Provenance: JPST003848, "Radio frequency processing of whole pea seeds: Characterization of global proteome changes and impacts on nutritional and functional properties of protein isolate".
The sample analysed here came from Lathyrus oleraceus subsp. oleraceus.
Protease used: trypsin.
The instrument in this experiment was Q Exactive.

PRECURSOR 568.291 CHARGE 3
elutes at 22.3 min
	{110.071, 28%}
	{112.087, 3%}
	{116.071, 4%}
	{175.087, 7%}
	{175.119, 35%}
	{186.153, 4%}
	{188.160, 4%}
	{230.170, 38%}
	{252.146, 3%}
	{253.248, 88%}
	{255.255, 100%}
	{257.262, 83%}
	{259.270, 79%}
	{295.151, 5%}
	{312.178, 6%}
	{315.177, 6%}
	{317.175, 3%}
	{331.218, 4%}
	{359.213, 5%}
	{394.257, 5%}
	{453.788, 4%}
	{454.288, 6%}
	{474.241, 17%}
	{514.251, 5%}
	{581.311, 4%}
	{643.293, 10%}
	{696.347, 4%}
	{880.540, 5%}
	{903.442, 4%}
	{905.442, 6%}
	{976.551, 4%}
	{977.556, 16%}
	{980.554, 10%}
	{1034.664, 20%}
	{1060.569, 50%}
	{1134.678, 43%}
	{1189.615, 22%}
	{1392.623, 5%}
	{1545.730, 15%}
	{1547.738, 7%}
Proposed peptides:
1) [+229.1629]-EDK[+229.1629]NDEW[+15.9949]HR [90%]
Elemental formula: C67[13C]8H113N19[15N]2O24
Calculated mass: 1701.8476 Da
Matched intensity: 30%
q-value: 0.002
Precursor neutral mass: 1701.851 Da
Fragment ions: {"b5": 1060.569, "whole tag": 230.170, "y1": 175.119, "immonium H": 110.071, "b6": 1189.615, "b2": 474.241, "y4": 643.293, "y2": 312.178, "b1": 359.213, "y3": 514.251, "y2-NH3": 295.151, "b7 2+": 696.347, "a1": 331.218, "immonium R-NH3": 112.087}